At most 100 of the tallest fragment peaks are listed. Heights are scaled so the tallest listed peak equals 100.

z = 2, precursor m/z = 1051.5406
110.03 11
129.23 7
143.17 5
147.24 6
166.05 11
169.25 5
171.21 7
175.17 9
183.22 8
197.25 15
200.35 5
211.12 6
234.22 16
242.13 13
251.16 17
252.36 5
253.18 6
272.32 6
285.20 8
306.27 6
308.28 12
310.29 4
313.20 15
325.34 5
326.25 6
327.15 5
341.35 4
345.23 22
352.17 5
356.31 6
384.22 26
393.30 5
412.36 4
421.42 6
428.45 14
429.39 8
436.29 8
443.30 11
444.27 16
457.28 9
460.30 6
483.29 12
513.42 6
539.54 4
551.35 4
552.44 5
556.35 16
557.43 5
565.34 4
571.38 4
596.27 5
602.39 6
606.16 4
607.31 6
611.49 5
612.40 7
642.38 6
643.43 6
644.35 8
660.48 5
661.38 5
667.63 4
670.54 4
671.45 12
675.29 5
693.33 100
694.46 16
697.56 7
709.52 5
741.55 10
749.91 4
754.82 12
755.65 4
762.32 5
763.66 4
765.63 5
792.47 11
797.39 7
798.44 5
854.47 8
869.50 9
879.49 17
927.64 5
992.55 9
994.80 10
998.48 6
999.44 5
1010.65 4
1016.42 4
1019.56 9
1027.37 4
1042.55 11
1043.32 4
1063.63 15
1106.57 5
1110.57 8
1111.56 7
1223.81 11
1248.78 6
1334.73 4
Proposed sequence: AVAAAVEELK(cam)ALSVPC(cam)SDSK
Estimated confidence: 0.90
Also possible: none close
Modified residues: carbamidomethylation on K10 and carbamidomethylation on C16 | Calculated monoisotopic mass: 2101.0725 Da | Error: -2.8 ppm | Neutral mass: 2101.067 Da
Peak annotations:
- 129.23: y(1)-18
- 143.17: a(2)
- 147.24: y(1)
- 171.21: b(2)
- 234.22: y(2)
- 242.13: b(3)
- 285.20: a(4)
- 313.20: b(4)
- 356.31: a(5)
- 384.22: b(5)
- 436.29: y(4)
- 483.29: b(6)
- 596.27: y(5)
- 612.40: b(7)
- 675.29: y(6)-18
- 693.33: y(6)
- 694.46: y(6) iso1
- 741.55: b(8)
- 792.47: y(7)
- 854.47: b(9)
- 879.49: y(8)
- 992.55: y(9)
- 1042.55: parent-18(2+)
- 1063.63: y(10)
- 1110.57: b(11)
- 1111.56: b(11) iso1
- 1223.81: b(12)
- 1248.78: y(11)

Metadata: The sample material stems from Salmonella phage SPN3US. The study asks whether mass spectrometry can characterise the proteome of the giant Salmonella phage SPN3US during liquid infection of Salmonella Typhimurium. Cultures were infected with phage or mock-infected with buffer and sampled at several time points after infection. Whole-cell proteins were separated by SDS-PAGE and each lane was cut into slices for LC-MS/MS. The digesting enzyme was trypsin. Run on Orbitrap Fusion Lumos. MS2 resolution: low (0.5 m/z tolerance).